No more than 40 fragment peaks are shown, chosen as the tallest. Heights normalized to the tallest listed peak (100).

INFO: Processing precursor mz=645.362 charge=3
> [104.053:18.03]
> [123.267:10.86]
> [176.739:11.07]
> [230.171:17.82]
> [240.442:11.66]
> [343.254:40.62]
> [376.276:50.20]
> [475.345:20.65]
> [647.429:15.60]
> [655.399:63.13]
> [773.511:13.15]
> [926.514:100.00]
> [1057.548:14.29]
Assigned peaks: [(926.514, "b8"), (655.399, "b5"), (376.276, "y1"), (343.254, "b1"), (475.345, "y2"), (104.053, "Imm-M"), (230.171, "whole tag"), (647.429, "y4"), (1057.548, "b9")]
Proposed peptides:
  [+229.1629]-LPSAGVGDMVMATVK[+229.1629] (99%)
Mods: a TMT 6/10/11-plex tag on the N-terminus and a TMT 6/10/11-plex tag on K15 | Monoisotopic mass: 1933.0782 Da | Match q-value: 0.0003 | Protein: Large ribosomal subunit protein uL14 (rpl23, Q6PC14) | Position in protein: 52-66 | Measured neutral mass: 1933.064 Da

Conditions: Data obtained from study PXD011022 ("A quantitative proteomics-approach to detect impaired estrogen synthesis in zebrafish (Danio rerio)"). The analysed material came from Danio rerio. Tissue homogenized in urea/thiourea/CHAPS/TEAB; TCEP reduction, iodoacetamide alkylation, overnight trypsin digestion; TMT-6plex labelling and pooling; nanoLC gradient 5–95% acetonitrile, data-dependent acquisition on Q Exactive. Experimental condition: material: liver; time: 21 days exposure. The sample was digested using trypsin. Mass spectrometer: Q Exactive.